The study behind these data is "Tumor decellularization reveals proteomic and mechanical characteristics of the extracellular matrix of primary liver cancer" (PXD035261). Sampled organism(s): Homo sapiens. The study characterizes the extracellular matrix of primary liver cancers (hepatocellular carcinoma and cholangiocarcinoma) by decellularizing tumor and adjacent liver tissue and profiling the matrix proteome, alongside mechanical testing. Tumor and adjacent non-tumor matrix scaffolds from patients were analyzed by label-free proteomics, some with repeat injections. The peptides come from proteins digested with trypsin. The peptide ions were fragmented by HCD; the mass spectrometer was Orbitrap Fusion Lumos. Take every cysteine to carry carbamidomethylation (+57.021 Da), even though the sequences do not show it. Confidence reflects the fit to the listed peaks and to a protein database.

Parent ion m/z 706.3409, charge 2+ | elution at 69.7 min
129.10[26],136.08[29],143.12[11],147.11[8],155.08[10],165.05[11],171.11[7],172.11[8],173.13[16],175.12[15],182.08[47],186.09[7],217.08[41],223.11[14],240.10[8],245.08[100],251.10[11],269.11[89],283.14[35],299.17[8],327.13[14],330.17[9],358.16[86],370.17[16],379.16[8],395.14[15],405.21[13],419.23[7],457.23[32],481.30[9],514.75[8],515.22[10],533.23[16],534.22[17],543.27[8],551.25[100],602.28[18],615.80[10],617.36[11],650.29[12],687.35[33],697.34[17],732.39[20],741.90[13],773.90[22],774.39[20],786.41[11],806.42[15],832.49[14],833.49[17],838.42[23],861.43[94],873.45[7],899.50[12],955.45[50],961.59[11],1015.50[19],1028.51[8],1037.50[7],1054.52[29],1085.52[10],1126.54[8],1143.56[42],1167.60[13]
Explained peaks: y1+ +Y 182.08; y2+ +S 269.11; y5+ +PGQ 551.25; y8+ +KFE 955.45; y9+ +V 1054.52; y10+ +L 1167.60; b2+ +DE 245.08; b3+ +L 358.16; b4+ +V 457.23; b6+ +KF 732.39; b7+ +E 861.43; b9+ +PG 1015.50; b10+ +Q 1143.56; b11++ +S 615.80; y2-H2O+ 251.10; y3-H2O+ 379.16; y5-H2O+ 533.23; y5-NH3+ 534.22; y9-NH3+ 1037.50; b10-NH3+ 1126.54; a2+ 217.08; a3+ 330.17; prec-H2O++ 697.34; int PG 155.08; int GQ 186.09; int PGQ 283.14; int PGQS 370.17; int KFE 405.21; immonium Y 136.08
Best match: DELVKFEPGQSY (99%)
Molecular formula: C64H94N14O22
Precursor error: +0.4 ppm
Backbone bonds with an ion: 8 of 11
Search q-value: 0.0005
Source protein: Collagen alpha-1(VI) chain (COL6A1, P12109)
Protein's organism: Homo sapiens
Precursor neutral mass: 1410.667 Da
Termini: one end was not made by the enzyme
Order not shown by the fragments: D1-E2, K5-F6, P8-G9